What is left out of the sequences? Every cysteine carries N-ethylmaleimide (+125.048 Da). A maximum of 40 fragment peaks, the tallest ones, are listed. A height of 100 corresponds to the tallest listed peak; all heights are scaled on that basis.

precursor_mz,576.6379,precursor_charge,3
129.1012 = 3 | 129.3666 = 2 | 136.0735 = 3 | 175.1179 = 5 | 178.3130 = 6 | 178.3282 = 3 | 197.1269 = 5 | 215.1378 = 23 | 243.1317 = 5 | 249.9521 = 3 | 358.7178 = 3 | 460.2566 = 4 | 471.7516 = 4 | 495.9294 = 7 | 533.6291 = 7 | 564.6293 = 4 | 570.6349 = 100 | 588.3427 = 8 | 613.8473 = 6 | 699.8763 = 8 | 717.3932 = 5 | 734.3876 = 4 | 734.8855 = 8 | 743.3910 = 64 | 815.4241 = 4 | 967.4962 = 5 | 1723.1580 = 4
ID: ELSGDRKPQEGGSIVR 90%
Modifications: none | Intensity explained: 81% | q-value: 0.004 | Neutral mass: 1726.892 Da | Order not shown by the fragments: E1-L2, G4-D5, R6-K7, P8-Q9, G11-V15
Peak assignments: 175.1179 [y1]; 215.1378 [a2]; 243.1317 [b2]; 471.7516 [y9++]; 495.9294 [y14+++]; 570.6349 [parent-H2O+++]; 588.3427 [y6]; 613.8473 [y11++]; 699.8763 [y13++]; 717.3932 [y7]; 734.3876 [y14-H2O++]; 734.8855 [y14-NH3++]; 743.3910 [y14++]

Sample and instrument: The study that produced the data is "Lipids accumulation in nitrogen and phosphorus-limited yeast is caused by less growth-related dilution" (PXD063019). Species in the dataset: Yarrowia lipolytica and Rhodotorula toruloides. Experimental condition: strain: IFO0880; material: cells; method: label-free data-dependent acquisition, Orbitrap Fusion Lumos. Protease for the digest: trypsin. Frag. method: HCD.